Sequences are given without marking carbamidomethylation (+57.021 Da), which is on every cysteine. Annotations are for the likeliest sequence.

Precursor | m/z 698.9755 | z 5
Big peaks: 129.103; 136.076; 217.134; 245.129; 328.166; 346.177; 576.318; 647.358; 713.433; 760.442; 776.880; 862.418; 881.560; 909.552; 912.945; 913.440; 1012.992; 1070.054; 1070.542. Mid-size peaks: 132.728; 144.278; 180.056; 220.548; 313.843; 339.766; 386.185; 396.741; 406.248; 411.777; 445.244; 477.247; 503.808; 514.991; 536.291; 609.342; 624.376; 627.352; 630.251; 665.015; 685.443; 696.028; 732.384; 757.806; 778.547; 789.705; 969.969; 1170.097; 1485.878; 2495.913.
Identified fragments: 477.247 (y4+), 576.318 (y5+), 647.358 (y6+), 760.442 (y7+), 776.880 (y13++), 862.418 (y15++), 912.945 (y16++), 1012.992 (y18++), 713.433 (b7+), 909.552 (b9+), 503.808 (b10++), 129.103 (y1-H2O+), 624.376 (b6-H2O+), 396.741 (b8-H2O++), 685.443 (a7+), 881.560 (a9+), 217.134 (int(PF-CO)), 245.129 (int(PF)), 328.166 (int(PFT-H2O)), 346.177 (int(PFT)), 386.185 (int(PCK)), 445.244 (int(VPFT)), 136.076 (imm Y), 913.440 (y16++ iso1)
Match: LTRLASAPVPFTVLSLTGNPCKEDYLAVCGLK - 0.90
Modifications: only the fixed ones | Molecular formula: C156H256N40O46S2 | Calculated mass: 3489.8364 Da | Error: +1.4 ppm | Share of listed intensity explained: 67% | Cleavages seen: 11 of 31 | Precursor neutral mass: 3489.841 Da | Order taken from the database: L1-A7, P8-V9, F11-L14, S15-L16, G18-N19, P20-Y25, C29-K32

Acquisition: The digestion used Asp-N. The measurements used Orbitrap Exploris 480 as the mass spectrometer and HCD for fragmentation.